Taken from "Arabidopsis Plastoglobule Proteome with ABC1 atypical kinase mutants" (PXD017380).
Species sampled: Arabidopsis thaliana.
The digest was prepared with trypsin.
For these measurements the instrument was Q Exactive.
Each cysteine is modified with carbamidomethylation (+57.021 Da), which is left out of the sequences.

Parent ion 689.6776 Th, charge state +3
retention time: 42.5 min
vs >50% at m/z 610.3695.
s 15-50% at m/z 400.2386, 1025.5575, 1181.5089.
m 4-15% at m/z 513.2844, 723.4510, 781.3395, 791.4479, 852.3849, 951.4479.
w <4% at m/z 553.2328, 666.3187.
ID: IYELM(+15.99)DAVDDYIPIPQR
How sure: 0.90
Molecular formula: C93H143N21O30S; Theoretical neutral mass: 2066.0030 Da; Intensity explained: 75%; Bond coverage: 7 of 16; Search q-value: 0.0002
Fragment annotation:
* 553.2328 = internal YELM(+15.99)
* 610.3695 = y5
* 666.3187 = b5
* 723.4510 = y6
* 781.3395 = b6
* 852.3849 = b7
* 951.4479 = b8
* 1181.5089 = b10